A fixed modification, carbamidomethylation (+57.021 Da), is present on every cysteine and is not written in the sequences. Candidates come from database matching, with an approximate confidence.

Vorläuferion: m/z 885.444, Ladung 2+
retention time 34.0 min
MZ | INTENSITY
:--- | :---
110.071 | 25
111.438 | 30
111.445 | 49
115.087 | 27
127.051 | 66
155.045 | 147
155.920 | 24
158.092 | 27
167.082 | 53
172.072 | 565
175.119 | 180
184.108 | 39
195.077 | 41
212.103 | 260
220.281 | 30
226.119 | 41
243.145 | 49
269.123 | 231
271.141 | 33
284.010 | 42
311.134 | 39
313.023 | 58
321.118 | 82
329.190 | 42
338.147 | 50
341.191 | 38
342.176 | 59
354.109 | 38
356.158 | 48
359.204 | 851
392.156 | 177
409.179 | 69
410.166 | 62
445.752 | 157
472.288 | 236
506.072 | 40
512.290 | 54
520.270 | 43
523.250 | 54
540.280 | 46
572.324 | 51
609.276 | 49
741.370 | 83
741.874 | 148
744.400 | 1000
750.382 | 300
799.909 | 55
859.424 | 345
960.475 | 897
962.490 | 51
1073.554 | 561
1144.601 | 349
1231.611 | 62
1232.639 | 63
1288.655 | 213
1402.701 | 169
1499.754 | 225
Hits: {"GNVPNGSALTDGSQLPSR": "99%"}
Mods: none
Calculated monoisotopic mass: 1768.8704 Da
Backbone bonds with an ion: 13 of 17
Precursor neutral mass: 1768.873 Da
Order not fixed by the main ion series: G1-N2, G12-Q14, P16-S17
Peak identities: 175.119 -> y1, 359.204 -> y3, 472.288 -> y4, 744.400 -> y7, 859.424 -> y8, 960.475 -> y9, 1073.554 -> y10, 1144.601 -> y11, 1231.611 -> y12, 1288.655 -> y13, 1402.701 -> y14, 1499.754 -> y15, 750.382 -> y15 2+, 799.909 -> y16 2+, 172.072 -> b2, 271.141 -> b3, 158.092 -> y1-NH3, 341.191 -> y3-H2O, 342.176 -> y3-NH3, 741.370 -> y15-H2O 2+, 741.874 -> y15-NH3 2+, 155.045 -> b2-NH3, 243.145 -> a3, 184.108 -> internal PN-CO, 212.103 -> internal PN, 269.123 -> internal PNG, 356.158 -> internal PNGS, 540.280 -> internal PNGSAL

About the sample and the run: Sampled organism(s): Homo sapiens. MS2 fragmentation method: HCD.